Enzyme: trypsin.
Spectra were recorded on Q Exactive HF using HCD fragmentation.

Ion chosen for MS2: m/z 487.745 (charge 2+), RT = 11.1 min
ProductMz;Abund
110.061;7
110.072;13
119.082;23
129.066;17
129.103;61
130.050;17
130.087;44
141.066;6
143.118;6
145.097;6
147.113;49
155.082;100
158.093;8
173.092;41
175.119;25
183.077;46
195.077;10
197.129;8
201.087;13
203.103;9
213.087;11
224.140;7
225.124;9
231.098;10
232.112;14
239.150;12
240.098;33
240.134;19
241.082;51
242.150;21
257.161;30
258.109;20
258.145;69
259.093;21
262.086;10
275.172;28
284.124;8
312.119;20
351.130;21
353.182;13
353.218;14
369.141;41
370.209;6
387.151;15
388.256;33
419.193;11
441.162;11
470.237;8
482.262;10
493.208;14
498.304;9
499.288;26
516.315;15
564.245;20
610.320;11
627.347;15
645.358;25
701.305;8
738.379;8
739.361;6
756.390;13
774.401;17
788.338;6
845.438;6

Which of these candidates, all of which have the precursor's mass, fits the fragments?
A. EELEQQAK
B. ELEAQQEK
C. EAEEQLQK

Select C (EAEEQLQK).

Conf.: confident
Peak assignments: 147.113 is y1, 275.172 is y2, 388.256 is y3, 516.315 is y4, 645.358 is y5, 774.401 is y6, 845.438 is y7, 201.087 is b2, 129.103 is y1-H2O, 130.087 is y1-NH3, 257.161 is y2-H2O, 258.145 is y2-NH3, 498.304 is y4-H2O, 499.288 is y4-NH3, 627.347 is y5-H2O, 756.390 is y6-H2O, 183.077 is b2-H2O, 312.119 is b3-H2O, 441.162 is b4-H2O, 173.092 is a2, 369.141 is internal-EEQ-H2O, 370.209 is internal-QLQ, 387.151 is internal-EEQ
Likely co-fragmented peptide: TC[Carbamidomethyl]VADESHAGC[Carbamidomethyl]EK/3 at m/z 488.54, with 262.086 is b2, 493.208 is y4, 564.245 is y5, 701.305 is y6, 788.338 is y7